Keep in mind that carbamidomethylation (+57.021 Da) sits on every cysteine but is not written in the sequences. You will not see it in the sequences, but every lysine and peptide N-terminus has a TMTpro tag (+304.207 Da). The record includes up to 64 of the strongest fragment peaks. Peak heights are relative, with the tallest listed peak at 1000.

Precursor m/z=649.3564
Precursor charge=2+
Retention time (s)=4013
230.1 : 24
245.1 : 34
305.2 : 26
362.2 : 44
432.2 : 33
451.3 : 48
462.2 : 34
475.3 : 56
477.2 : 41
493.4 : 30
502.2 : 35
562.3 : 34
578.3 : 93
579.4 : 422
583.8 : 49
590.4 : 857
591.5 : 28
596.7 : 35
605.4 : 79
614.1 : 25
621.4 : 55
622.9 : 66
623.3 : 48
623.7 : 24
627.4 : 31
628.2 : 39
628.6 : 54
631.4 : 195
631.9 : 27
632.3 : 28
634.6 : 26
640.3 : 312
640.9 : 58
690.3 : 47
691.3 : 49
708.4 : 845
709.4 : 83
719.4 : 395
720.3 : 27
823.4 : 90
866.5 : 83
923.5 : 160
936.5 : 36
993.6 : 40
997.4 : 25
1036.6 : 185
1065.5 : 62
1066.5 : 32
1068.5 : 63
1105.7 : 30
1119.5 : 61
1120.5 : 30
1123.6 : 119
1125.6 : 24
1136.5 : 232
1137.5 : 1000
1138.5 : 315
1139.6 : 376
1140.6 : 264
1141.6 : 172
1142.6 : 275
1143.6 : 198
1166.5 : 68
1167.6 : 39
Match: GIDEFGISR (very strong)
PTMs: only the fixed ones; Precursor mass error: -1.2 ppm; Intensity explained: 46%; Bonds covered: 8 of 8; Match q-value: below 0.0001; From protein: 2-epi-5-epi-valiolone synthase (KY5_0702, A0A291Q1V0)
Annotated peaks: 432.2 (y4+) | 579.4 (y5+) | 708.4 (y6+) | 823.4 (y7+) | 936.5 (y8+) | 362.2 (b1+) | 475.3 (b2+) | 590.4 (b3+) | 719.4 (b4+) | 866.5 (b5+) | 923.5 (b6+) | 1036.6 (b7+) | 1123.6 (b8+) | 245.1 (y2-NH3+) | 690.3 (y6-H2O+) | 1105.7 (b8-H2O+) | 640.3 (precursor-H2O++) | 591.5 (b3+ M+1) | 709.4 (y6+ M+1) | 720.3 (b4+ M+1)

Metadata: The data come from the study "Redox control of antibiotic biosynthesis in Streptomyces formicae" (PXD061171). Material from Streptomyces formicae was analysed. Recorded for this sample: material: whole-cell biomass; medium: SFM agar; time: 5 days growth. Digest: trypsin. Instrument and fragmentation method: Orbitrap Eclipse, CID. The fragment scans are low resolution (about ±0.5 m/z).